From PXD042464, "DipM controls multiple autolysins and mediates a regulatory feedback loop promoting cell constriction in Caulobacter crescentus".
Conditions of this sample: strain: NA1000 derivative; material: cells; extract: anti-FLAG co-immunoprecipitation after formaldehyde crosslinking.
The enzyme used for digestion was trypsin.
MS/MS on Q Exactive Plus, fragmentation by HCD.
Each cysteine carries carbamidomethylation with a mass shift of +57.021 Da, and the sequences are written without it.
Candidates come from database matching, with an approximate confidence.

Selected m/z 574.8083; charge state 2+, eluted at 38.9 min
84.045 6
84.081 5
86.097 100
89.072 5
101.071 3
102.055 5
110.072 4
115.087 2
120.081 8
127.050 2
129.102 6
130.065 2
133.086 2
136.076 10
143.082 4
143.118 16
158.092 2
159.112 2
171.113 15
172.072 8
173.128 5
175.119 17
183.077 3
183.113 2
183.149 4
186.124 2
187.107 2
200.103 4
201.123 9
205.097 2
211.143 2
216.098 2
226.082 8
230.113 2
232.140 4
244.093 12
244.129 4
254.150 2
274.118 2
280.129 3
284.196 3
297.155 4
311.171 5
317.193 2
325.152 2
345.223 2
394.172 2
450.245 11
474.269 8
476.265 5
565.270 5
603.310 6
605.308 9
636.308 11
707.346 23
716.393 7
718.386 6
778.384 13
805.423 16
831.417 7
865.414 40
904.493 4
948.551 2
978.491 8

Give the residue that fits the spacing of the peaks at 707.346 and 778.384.
The difference is 71.038, which corresponds to alanine (A), residue mass 71.037.

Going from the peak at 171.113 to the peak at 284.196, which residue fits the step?
Observed difference: 113.083. Matching residue: leucine or isoleucine (L/I). Residue mass: 113.084.

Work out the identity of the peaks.
84.045 = Q-NH3 immonium, 86.097 = L/I immonium, 101.071 = Q immonium, 115.087 = AA-CO internal, 120.081 = F immonium, 143.082 = AA internal, 143.118 = a2, 158.092 = y1-NH3, 171.113 = b2, 173.128 = IS-CO internal, 175.119 = y1, 183.113 = IS-H2O internal, 201.123 = IS internal, 216.098 = DQ-CO internal, 230.113 = SAA internal, 244.093 = DQ internal, 284.196 = b3, 450.245 = y3, 565.270 = y4, 636.308 = y5, 707.346 = y6, 778.384 = y7, 865.414 = y8, 978.491 = y9

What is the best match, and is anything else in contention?
#1 GLISAAADQFR (prob. 0.99)

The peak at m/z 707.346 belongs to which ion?
It is y6 at m/z 707.346: the last 6 residues (AADQFR), charge 1+.

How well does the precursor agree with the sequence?
The error is +3.0 ppm relative to the theoretical m/z of 574.8066.